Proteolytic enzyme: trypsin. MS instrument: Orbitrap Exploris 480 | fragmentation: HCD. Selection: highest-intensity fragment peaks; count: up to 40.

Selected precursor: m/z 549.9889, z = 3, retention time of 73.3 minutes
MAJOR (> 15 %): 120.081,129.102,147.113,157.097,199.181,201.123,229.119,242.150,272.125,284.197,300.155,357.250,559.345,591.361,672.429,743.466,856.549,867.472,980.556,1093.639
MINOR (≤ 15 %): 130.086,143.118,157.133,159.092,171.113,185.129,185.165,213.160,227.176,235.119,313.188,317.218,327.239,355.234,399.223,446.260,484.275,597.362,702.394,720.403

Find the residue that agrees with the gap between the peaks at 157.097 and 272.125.
The residue matching the gap of 115.028 is aspartate (D), residue mass 115.027.

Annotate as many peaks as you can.
- 147.113: y1 +K
- 357.250: y3 +PL
- 591.361: y5 +PH
- 720.403: y6 +E
- 867.472: y7 +F
- 980.556: y8 +L
- 1093.639: y9 +L
- 157.097: b2 +GV
- 272.125: b3 +D
- 130.086: y1-NH3
- 702.394: y6-H2O
- 129.102: a2
- 143.118: internal AV-CO
- 157.133: internal LA-CO
- 171.113: internal AV
- 185.129: internal LA
- 185.165: internal VL-CO
- 199.181: internal LL-CO
- 201.123: internal DL-CO
- 213.160: internal VL
- 227.176: internal LL
- 229.119: internal DL
- 235.119: internal PH
- 284.197: internal LAV
- 300.155: internal DLA
- 399.223: internal VDLA
- 120.081: Imm-F

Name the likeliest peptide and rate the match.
{"GVDLAVLLFEPHPLK": "99%"}
Likely interfering peptide: AGIIAILEGIK (2+), giving b3 242.150, y3 317.218, b4 355.234, y4 446.260, y5 559.345, y6 672.429, y7 743.466, y8 856.549